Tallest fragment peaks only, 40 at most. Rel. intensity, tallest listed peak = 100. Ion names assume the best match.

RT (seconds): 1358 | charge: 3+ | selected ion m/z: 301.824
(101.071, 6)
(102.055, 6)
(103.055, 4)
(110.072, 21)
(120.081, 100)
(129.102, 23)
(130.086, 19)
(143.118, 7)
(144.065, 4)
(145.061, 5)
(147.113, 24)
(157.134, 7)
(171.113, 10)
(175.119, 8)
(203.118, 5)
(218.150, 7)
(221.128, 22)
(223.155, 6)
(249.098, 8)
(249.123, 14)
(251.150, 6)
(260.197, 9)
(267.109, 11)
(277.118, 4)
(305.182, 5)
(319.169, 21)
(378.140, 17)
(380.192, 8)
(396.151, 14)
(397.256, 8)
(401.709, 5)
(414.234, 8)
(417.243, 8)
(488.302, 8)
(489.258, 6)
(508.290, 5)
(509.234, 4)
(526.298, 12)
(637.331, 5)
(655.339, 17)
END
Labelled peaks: 147.113 y1 +K, 260.197 y2 +I, 397.256 y3 +H, 526.298 y4 +E, 655.339 y5 +E, 401.709 y6²⁺ +F, 249.123 b2 +TF, 129.102 y1-H2O, 130.086 y1-NH3, 508.290 y4-H2O, 637.331 y5-H2O, 319.169 y5-H2O²⁺, 221.128 a2, 223.155 internal HI-CO, 249.098 internal EH-H2O, 251.150 internal HI, 267.109 internal EH, 277.118 internal FE, 378.140 internal EEH-H2O, 380.192 internal EHI, 396.151 internal EEH, 509.234 internal EEHI, 102.055 immonium E, 110.072 immonium H, 120.081 immonium F
Call: TFEEHIK (confidence 99%)
PTMs: none
Elemental formula: C41H62N10O13
Calculated monoisotopic mass: 902.4498 Da
Intensity explained: 80%
Cleavages seen: 6 of 6
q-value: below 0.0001
Protein: Bet v I/Major latex protein domain-containing protein (AXG93_4776s1240, A0A176VSE8)
Residues: 132-138
Organism: Marchantia polymorpha
Observed mass: 902.450 Da
Residues the ladder does not order: none

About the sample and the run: Source species: Marchantia polymorpha. Conditions of this sample: run type: fraction series; material: thallus with rhizoids; pooled conditions: Tak-1, Tak-2, Mpfer-1, Mpmri-1; extract: strong cation exchange fractionation; fraction: SCX fraction 8. The digest was prepared with trypsin. MS/MS on Q Exactive Plus, fragmentation by HCD.